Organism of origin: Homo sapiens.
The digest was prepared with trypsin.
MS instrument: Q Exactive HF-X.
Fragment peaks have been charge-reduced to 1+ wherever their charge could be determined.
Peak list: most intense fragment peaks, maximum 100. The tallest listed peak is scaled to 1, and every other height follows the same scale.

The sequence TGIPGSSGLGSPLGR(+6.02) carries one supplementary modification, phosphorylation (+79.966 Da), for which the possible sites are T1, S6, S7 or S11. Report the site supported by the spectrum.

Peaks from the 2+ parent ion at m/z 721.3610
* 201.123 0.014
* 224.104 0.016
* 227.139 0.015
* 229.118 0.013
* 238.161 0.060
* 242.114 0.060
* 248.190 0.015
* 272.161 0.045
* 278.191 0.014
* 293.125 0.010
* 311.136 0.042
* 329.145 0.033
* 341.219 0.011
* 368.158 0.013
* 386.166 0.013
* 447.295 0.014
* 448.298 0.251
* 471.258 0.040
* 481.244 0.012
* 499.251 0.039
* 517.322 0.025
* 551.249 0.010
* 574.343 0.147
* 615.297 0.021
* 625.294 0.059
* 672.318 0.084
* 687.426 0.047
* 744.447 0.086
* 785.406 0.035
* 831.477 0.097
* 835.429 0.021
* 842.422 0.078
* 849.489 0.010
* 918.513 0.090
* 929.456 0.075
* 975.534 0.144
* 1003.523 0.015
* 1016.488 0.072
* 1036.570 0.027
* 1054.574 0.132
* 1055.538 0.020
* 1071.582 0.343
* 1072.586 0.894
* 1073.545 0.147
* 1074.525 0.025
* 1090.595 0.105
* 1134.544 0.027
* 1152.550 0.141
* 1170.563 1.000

With the modification at S11, the peptide reads TGIPGSSGLGS(+79.97)PLGR(+6.02). Modification at S11 explains y(6) at 672.318, y(7) at 785.406 and y(8) at 842.422; modification at S7 does not. Take y(6) at 672.318, y(8) at 842.422 and y(9) at 929.456: this evidence fits S11 and not S6. The modification must be on S11, not on T1, to fit y(6) at 672.318, y(8) at 842.422 and y(12) at 1170.563.

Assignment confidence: 0.99
What each peak is: y(2) = 238.161 | y(4) = 448.298 | y(5) = 615.297 | y(6) = 672.318 | y(7) = 785.406 | y(8) = 842.422 | y(9) = 929.456 | y(10) = 1016.488 | y(12) = 1170.563 | b(3) = 272.161 | y(5)-H3PO4 = 517.322 | y(6)-H3PO4 = 574.343 | y(7)-H3PO4 = 687.426 | y(8)-H3PO4 = 744.447 | y(9)-H3PO4 = 831.477 | y(10)-H3PO4 = 918.513 | y(11)-H3PO4 = 975.534 | y(12)-H3PO4 = 1072.586 | y(12)-H2O = 1152.550 | internal PGS-H2O = 224.104 | internal PGS = 242.114 | internal PGSS = 329.145 | internal PGSSG = 386.166 | internal PGSSGL = 499.251